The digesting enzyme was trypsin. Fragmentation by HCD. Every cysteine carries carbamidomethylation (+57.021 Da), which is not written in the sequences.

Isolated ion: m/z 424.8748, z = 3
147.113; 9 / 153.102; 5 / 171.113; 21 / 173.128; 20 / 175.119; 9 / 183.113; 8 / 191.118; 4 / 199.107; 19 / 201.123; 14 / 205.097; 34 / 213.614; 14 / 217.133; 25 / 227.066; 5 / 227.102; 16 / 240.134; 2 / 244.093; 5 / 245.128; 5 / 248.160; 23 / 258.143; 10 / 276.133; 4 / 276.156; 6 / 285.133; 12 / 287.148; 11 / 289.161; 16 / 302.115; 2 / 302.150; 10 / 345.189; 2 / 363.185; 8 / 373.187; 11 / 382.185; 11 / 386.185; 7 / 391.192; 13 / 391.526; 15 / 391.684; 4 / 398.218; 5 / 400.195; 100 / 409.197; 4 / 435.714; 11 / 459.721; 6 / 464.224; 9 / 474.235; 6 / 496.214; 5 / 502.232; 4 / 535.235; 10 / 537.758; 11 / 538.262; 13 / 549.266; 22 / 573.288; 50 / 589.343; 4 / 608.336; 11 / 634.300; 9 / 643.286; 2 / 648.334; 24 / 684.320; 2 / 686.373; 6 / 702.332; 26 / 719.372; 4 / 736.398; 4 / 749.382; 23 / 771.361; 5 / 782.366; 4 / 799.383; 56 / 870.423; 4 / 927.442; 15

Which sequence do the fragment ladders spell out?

Precursor neutral mass is 1271.603 Da (m/z 424.8748, charge state 3+).

From the C-terminus, the y series, with water plus one proton (19.018) as its origin:
y1 175.119: +156.101 = R
y2 289.161: +114.042 = N
y4 573.288: +284.127 = possibly F + H (order not shown)
y5 702.332: +129.044 = E
y6 799.383: +97.051 = P
y7 870.423: +71.040 = A
y8 927.442: +57.019 = G
Final y -> MH+: 345.17 = a stretch of undetermined residues

Reading from the N-terminal end, the b series starts at a proton (1.007):
b2 199.107: +198.100 = possibly P + T (order not shown)
b(n) 474.235: +275.128 = possibly F + Q, or K + M(+15.99) (order not shown)

Given the precursor mass, the b ion at 199.107 and the y ion at 927.442 break bonds that are 147.07 apart: F

Reading, N- to C-terminus: (198.100 Da)FGAPE(284.127 Da)NR (unresolved stretches are given as masses).

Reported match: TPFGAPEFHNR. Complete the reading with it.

198.100: TP, 198.100 by calculation
284.127: FH, 284.127 by calculation
The whole peptide comes to 1271.605 Da, against 1271.603 measured.

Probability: 99%
Annotated peaks: a2 171.113, y1 175.119, b2 199.107, FG internal 205.097, y3^2 213.614, PF-28 internal 217.133, PE internal 227.102, PF internal 245.128, FGA internal 276.133, FH internal 285.133, y4^2 287.148, y2 289.161, PFG internal 302.150, PFGA internal 373.187, y6-18^2 391.192, y6-17^2 391.684, y6^2 400.195, y3-17 409.197, y7^2 435.714, y8^2 464.224, b5 474.235, y9^2 537.758, y9^2 13C 538.262, y4 573.288, y5-18 684.320, y5 702.332, y6 799.383, y7 870.423, y8 927.442